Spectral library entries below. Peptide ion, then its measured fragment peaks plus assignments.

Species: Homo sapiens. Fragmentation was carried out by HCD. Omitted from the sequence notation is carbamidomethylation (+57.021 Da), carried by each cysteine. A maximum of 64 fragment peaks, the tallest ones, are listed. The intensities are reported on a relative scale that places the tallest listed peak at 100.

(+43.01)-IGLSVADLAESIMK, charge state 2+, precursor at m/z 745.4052
103.075 (11)
110.071 (37)
120.081 (96)
129.102 (90) (a1)
133.085 (17)
136.075 (35)
143.117 (15) (internal GL-CO)
157.097 (43) (b1)
159.091 (15)
171.113 (13) (internal GL)
173.128 (10) (internal LS-CO)
175.117 (12)
184.072 (16)
187.142 (11)
201.122 (11) (internal LS)
214.119 (90) (b2)
249.123 (14)
258.143 (14) (internal GLS)
278.151 (19) (y2)
299.207 (41) (a3)
327.201 (43) (b3)
342.288 (10)
396.221 (62) (y7²⁺)
414.233 (16) (b4)
478.266 (24) (y4)
555.633 (12)
607.310 (17) (y5)
678.345 (20) (y6)
700.461 (13)
734.496 (22)
791.434 (14) (y7)
906.449 (23) (y8)
977.493 (100) (y9)
1076.547 (44) (y10)
1118.055 (12)
1163.591 (83) (y11)
1333.683 (42) (y13)
1477.350 (12)
Certainty: high, 90%

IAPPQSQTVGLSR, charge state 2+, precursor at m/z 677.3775
101.071 (1) (immonium Q)
110.071 (2)
120.081 (1)
129.102 (6)
130.086 (2)
133.061 (3)
136.075 (3)
147.112 (3)
157.134 (2) (a2)
170.118 (1)
175.119 (2) (y1)
185.128 (2) (b2)
185.165 (2)
187.145 (1)
197.116 (2)
200.103 (1)
216.097 (1) (internal QS)
226.119 (2) (internal PQ)
249.159 (1)
258.145 (1) (internal TVG)
260.148 (3)
262.151 (1) (y2)
272.172 (2)
323.171 (1) (internal PPQ)
432.257 (1) (y4)
479.256 (1) (y9-H2O²⁺)
528.283 (1)
536.790 (10) (y10²⁺)
576.318 (2) (b6-H2O)
576.807 (2) (y11-NH3²⁺)
585.316 (100) (y11²⁺)
614.352 (2)
632.364 (1)
646.294 (1)
834.471 (4)
847.462 (2) (y8)
1072.569 (5) (y10)
1169.625 (2) (y11)
Certainty: very high, 99%